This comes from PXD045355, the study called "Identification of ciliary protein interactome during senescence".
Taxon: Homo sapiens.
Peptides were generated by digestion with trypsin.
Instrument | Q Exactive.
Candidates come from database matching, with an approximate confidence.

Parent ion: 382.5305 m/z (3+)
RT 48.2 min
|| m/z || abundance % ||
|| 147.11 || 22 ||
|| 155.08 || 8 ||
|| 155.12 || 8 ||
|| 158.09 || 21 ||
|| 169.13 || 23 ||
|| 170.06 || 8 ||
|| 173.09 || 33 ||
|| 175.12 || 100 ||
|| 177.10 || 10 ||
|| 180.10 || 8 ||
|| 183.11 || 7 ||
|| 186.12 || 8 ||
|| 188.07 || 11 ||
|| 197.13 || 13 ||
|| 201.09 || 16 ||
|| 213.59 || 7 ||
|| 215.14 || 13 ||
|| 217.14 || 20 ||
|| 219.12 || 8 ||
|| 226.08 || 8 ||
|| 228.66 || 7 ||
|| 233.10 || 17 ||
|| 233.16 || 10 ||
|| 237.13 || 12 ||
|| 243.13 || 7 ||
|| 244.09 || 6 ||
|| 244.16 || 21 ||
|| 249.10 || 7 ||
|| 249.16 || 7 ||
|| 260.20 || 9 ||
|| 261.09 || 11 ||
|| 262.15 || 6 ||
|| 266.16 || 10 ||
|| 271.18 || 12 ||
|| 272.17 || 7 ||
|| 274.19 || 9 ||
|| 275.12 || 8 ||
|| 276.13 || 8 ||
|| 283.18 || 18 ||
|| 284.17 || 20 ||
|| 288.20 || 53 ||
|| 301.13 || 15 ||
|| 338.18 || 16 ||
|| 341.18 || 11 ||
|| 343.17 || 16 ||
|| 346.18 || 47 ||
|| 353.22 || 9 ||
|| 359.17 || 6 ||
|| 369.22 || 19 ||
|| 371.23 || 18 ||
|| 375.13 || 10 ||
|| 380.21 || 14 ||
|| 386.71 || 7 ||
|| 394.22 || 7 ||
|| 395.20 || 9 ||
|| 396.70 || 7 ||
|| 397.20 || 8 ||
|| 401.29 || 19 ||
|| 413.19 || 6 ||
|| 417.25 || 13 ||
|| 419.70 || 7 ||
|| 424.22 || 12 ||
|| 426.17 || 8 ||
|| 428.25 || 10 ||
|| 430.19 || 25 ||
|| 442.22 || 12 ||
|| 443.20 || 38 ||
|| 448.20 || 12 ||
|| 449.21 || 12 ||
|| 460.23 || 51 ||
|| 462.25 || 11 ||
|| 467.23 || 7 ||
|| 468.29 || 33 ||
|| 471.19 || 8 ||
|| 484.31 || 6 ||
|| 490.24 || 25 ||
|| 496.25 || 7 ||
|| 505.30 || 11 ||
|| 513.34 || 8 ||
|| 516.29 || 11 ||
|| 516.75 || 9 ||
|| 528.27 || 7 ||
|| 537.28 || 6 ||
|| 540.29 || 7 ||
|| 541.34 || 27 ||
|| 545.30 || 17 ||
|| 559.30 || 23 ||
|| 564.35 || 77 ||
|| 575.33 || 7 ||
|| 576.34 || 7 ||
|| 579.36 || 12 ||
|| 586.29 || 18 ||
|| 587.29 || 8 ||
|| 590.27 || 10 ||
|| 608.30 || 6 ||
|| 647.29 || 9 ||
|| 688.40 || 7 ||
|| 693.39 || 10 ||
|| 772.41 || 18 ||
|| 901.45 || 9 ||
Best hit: IMENVFQHK (confidence 90%)
Precursor error: -0.2 ppm | Source protein: Terminal uridylyltransferase 7 (TUT7, Q5VYS8) | Position in protein: 322-330 | Organism: Homo sapiens | Observed mass: 1144.570 Da
Matched peaks: y1 147.11, a2 217.14, y2-H2O 266.16, y2 284.17, a3 346.18, y6^2+ 386.71, y3-H2O 394.22, y3-NH3 395.20, y7-H2O^2+ 442.22, b4-NH3 471.19, y8^2+ 516.75, y4 559.30, b5 587.29, y6 772.41, y7 901.45